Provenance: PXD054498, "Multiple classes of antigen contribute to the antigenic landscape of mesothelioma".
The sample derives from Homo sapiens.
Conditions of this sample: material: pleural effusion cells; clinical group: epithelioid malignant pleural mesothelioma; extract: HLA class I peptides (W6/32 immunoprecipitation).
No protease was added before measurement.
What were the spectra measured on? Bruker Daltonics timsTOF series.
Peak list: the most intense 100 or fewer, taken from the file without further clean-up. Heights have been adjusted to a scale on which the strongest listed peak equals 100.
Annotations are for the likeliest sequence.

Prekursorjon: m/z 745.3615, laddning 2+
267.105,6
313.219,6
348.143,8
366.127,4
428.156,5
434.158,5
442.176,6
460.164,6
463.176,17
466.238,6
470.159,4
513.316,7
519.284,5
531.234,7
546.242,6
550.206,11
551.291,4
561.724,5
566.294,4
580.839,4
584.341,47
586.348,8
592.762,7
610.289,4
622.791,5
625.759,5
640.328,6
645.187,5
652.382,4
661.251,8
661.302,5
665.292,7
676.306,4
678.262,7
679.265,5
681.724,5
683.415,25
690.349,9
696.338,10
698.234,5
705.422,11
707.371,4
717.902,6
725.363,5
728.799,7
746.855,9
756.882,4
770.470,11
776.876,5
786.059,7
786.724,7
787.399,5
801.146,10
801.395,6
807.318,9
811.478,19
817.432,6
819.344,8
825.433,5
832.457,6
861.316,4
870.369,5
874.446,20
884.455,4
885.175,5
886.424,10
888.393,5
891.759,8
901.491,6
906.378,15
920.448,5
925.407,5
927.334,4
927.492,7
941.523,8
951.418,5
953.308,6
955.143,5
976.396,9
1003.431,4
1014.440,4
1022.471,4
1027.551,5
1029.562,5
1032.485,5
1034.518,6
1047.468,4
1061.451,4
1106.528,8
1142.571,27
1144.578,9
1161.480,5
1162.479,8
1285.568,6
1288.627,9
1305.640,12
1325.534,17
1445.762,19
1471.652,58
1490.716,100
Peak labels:
584.34: y5
683.42: y6
811.48: y7
1027.55: y9
1142.57: y10
1305.64: y11
348.14: b3
463.18: b4
550.21: b5
807.32: b7
906.38: b8
1003.43: b9
1288.63: y11-NH3
661.25: b6-H2O
888.39: b8-H2O
366.13: internal YDS
460.16: internal DSEQ
Top hit: SPYDSEQVPQALR
Probability: 0.99
Runners-up: none close
Chemical formula: C64H100N18O23
Calculated mass: 1488.7209 Da
Error: -8.3 ppm
Backbone bonds with an ion: 8 of 12
Protein: Neutrophil cytosol factor 4 (NCF4, Q15080)
Location: 136-148
Precursor neutral mass: 1488.708 Da